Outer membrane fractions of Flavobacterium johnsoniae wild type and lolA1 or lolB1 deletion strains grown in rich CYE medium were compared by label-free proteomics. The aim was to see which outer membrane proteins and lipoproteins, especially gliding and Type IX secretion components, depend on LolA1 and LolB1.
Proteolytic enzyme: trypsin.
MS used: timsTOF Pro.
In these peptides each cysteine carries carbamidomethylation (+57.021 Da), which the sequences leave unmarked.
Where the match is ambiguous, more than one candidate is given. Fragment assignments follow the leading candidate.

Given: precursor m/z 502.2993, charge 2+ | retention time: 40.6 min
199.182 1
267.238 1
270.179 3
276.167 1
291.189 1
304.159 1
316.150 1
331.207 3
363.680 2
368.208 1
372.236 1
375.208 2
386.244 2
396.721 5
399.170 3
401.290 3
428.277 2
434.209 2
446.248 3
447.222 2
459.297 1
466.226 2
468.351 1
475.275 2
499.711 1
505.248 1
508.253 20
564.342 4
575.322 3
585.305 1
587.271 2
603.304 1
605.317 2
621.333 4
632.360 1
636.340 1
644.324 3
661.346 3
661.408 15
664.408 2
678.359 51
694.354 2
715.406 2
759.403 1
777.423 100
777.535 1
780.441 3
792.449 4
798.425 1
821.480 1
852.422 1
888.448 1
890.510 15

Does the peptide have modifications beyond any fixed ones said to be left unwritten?
No, none to report.

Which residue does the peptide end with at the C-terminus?
R, that is, arginine.

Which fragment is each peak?
mz,ion
304.16,y2
508.25,y4
621.33,y5
678.36,y6
777.42,y7
890.51,y8
434.21,y3-NH3
759.40,y7-H2O
199.18,a2
270.18,internal LVG
447.22,internal LGFE

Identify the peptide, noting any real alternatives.
ILVGLGFER, firm, 99%

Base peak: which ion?
The ion y7 gives the peak at m/z 777.423; it corresponds to the last 7 residues (VGLGFER), charge 1+.

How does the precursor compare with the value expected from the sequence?
The calculated m/z is 502.3004, so the error is -2.2 ppm.